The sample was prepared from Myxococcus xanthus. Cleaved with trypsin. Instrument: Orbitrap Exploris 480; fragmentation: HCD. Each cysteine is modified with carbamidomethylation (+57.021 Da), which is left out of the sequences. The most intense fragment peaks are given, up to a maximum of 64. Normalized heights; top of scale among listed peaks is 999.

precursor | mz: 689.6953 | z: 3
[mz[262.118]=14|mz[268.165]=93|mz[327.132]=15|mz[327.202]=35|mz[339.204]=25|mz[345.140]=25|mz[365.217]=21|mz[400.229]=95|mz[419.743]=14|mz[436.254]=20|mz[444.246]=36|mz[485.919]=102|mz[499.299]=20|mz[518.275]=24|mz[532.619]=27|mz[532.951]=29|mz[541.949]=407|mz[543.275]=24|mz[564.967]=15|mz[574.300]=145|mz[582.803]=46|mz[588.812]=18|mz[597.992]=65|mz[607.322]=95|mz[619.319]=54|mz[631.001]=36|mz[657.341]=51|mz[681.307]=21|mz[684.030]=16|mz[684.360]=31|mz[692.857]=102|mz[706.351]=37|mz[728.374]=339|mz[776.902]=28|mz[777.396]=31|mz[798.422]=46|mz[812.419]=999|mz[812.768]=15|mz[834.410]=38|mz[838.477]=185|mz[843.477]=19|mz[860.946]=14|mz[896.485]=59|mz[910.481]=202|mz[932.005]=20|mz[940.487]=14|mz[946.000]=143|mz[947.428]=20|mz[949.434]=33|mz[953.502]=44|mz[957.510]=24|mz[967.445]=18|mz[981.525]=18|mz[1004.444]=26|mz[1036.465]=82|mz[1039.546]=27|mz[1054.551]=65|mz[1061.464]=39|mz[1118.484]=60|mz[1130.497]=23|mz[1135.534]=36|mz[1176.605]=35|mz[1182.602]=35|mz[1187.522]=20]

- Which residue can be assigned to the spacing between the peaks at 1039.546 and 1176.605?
  Measured gap 137.059 versus residue mass 137.059: a match to histidine (H).

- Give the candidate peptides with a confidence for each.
  RGQGPETTIVHHAAPAPVAAS
Certainty: almost certain
Alternatives: nothing close

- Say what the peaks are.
  268.17 = internal-APV, 339.20 = internal-APVA, 365.22 = internal-PAPV, 436.25 = internal-PAPVA, 444.25 = y5, 588.81 = b11(2+), 657.34 = b12(2+), 684.03 = p-NH3(3+), 684.36 = p-NH3(3+)+i, 692.86 = b13(2+), 728.37 = b14(2+), 776.90 = b15(2+), 777.40 = y16-H2O(2+), 812.42 = b16(2+), 860.95 = b17(2+), 910.48 = b18(2+), 940.49 = b9, 946.00 = b19(2+), 981.53 = b20(2+), 1039.55 = b10, 1176.61 = b11

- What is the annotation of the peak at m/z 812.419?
  The identity of the m/z 812.419 peak is b16(2+): the first 16 residues (RGQGPETTIVHHAAPA), charge 2+.

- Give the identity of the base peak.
  m/z 812.419 is assigned as b16(2+), that is, the first 16 residues (RGQGPETTIVHHAAPA), charge 2+.